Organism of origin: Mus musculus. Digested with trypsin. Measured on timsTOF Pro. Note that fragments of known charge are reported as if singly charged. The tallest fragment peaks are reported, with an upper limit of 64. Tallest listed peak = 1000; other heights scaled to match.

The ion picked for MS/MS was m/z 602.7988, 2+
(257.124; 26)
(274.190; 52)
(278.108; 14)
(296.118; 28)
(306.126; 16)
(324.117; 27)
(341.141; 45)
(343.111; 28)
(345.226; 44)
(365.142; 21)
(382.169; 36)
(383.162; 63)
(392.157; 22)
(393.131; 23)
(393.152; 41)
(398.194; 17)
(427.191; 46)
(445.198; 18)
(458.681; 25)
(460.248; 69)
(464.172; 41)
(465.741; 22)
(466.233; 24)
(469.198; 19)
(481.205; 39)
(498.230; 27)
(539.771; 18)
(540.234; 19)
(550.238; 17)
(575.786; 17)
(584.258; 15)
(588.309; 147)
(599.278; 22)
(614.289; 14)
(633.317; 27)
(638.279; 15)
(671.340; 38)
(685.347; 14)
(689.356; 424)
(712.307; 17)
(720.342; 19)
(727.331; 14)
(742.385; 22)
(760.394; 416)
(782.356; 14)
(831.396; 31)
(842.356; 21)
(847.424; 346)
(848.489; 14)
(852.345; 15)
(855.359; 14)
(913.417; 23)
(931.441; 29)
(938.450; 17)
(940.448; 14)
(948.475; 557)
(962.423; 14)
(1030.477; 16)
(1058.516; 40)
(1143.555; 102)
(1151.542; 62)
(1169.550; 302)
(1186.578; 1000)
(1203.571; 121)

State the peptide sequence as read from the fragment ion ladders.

Converting the precursor at m/z 602.7988 (2+) to neutral mass gives 1203.583 Da.

With water plus a proton (19.018) as the starting point, the y ladder from the C-terminus reads:
y2 274.190: +255.172 = perhaps R + V (order unknown)
y3 345.226: +71.036 = A
y4 460.248: +115.022 = D
y5 588.309: +128.061 = Q
y6 689.356: +101.047 = T
y7 760.394: +71.038 = A
y8 847.424: +87.030 = S
y9 948.475: +101.051 = T
From: last y ion; to: whole peptide (MH+); difference: 256.12 = possibly Q + Q

b ladder as read from the N-terminus, with a proton (1.007) as the base:
b2 257.124: +256.117 = possibly Q + Q
b4 445.198: +188.074 = perhaps G + M, or S + T (order unknown)
b? 1030.477: +585.279 = an unresolved gap
Subtract the last b ion from the whole peptide (MH+, less water): 156.10 = R

Joining the ladders at b 1030.477 and y 274.190: 99.07 = V

Together the steps give {256.117}TSATQDAVR, with each open stretch written as its mass.

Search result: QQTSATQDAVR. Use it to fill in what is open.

256.117: QQ, 256.117 by calculation
Whole peptide: calculated 1203.584 Da, measured 1203.583.

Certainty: near certain, 99%
Assigned peaks:
257.124 → b2
274.190 → y2
341.141 → b3-NH3
345.226 → y3
427.191 → b4-H2O
445.198 → b4
460.248 → y4
498.230 → b5-H2O
588.309 → y5
599.278 → b6-H2O
671.340 → y6-H2O
689.356 → y6
727.331 → b7-H2O
742.385 → y7-H2O
760.394 → y7
842.356 → b8-H2O
847.424 → y8
931.441 → y9-NH3
948.475 → y9
1030.477 → b10
1058.516 → y10-H2O